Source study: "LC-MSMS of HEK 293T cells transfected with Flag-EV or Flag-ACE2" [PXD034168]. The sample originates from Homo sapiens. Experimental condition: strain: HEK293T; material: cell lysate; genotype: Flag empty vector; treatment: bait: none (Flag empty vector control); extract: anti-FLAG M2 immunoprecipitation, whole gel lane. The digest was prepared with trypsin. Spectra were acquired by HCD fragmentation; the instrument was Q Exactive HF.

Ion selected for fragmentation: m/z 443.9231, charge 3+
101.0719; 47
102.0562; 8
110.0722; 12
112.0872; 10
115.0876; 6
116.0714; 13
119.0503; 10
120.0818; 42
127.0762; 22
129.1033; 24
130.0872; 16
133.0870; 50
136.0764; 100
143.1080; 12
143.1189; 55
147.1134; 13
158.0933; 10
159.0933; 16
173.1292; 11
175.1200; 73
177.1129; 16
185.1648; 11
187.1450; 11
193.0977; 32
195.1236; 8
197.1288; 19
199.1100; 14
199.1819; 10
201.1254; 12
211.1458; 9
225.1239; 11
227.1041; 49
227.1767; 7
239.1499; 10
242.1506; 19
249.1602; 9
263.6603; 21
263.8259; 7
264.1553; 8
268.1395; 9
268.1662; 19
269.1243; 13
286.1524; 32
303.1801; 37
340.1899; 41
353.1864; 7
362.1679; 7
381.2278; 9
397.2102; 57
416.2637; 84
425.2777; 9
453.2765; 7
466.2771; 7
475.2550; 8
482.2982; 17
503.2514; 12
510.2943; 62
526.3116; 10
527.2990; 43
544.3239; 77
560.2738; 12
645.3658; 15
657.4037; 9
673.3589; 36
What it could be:
1) [Carbamidomethyl]-LPEIYIQLQR (medium, 70%)
Peak annotations:
- immonium Q, 101.0719
- immonium E, 102.0562
- immonium R-NH3, 112.0872
- immonium Y, 136.0764
- a1, 143.1189
- y1-NH3, 158.0933
- y1, 175.1200
- internal PE-CO, 199.1100
- internal PE, 227.1041
- internal IQ, 242.1506
- y4-NH3++, 264.1553
- b2, 268.1662
- y2-NH3, 286.1524
- y2, 303.1801
- internal PEI, 340.1899
- b3, 397.2102
- y3, 416.2637
- a4, 482.2982
- internal PEIY, 503.2514
- b4, 510.2943
- y4-H2O, 526.3116
- y4-NH3, 527.2990
- y4, 544.3239
- a5, 645.3658
- y5, 657.4037
- b5, 673.3589